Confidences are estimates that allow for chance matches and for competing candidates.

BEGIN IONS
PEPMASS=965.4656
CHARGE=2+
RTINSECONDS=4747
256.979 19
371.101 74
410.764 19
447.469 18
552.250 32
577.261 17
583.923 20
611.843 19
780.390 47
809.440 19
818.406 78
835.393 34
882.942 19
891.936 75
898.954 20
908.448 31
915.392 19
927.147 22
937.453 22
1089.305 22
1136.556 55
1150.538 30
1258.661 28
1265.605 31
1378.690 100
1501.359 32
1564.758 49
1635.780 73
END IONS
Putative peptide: KEDFFIQDIEIWAFE, 99%
Calculated mass: 1928.9196 Da
Precursor error: -1.5 ppm
Explained intensity: 61%
Cleavages seen: 8 of 14
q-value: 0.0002
Measured neutral mass: 1928.917 Da
Fragment annotation:
* 552.250 = y4
* 780.390 = b6
* 818.406 = b13++
* 882.942 = b14-H2O++
* 891.936 = b14++
* 908.448 = b7
* 1136.556 = b9
* 1150.538 = y9
* 1265.605 = b10
* 1378.690 = b11
* 1564.758 = b12
* 1635.780 = b13

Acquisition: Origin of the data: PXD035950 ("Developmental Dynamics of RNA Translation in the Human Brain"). Sample: Homo sapiens. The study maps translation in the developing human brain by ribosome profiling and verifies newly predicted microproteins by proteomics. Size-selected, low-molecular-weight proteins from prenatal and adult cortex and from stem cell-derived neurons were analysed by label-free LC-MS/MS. Conditions of this sample: material: cerebral cortex; time: adult. Digest: trypsin. The instrument was LTQ Orbitrap Velos, and the fragmentation method was CID.